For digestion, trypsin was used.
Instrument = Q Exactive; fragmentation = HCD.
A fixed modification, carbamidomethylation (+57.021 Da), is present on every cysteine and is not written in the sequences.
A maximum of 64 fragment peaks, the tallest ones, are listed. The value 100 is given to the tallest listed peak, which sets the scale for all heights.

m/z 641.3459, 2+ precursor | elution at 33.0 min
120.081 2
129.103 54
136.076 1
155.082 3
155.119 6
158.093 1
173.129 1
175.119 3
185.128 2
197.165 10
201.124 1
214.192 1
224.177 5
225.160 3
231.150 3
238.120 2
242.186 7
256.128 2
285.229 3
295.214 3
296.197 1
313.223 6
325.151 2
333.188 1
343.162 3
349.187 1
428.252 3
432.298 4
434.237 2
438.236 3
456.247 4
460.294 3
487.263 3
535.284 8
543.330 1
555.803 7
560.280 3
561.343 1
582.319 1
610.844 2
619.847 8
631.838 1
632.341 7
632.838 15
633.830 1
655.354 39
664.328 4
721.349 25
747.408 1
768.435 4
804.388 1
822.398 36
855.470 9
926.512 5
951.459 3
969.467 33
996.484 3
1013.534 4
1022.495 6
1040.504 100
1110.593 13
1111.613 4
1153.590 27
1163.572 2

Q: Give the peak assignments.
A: 175.119 = y1 | 333.188 = y3 | 434.237 = y4 | 535.284 = y5 | 664.328 = y6 | 721.349 = y7 | 822.398 = y8 | 969.467 = y9 | 1040.504 = y10 | 1153.590 = y11 | 242.186 = b2 | 313.223 = b3 | 460.294 = b4 | 561.343 = b5 | 747.408 = b7 | 158.093 = y1-NH3 | 804.388 = y8-H2O | 951.459 = y9-H2O | 1022.495 = y10-H2O | 224.177 = b2-H2O | 225.160 = b2-NH3 | 295.214 = b3-H2O | 296.197 = b3-NH3 | 543.330 = b5-H2O | 214.192 = a2 | 285.229 = a3 | 432.298 = a4 | 632.341 = parent-H2O++ | 632.838 = parent-NH3++ | 185.128 = internal-IA | 120.081 = imm F

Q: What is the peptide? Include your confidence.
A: KIAFTGETTTGR (confidence 99%)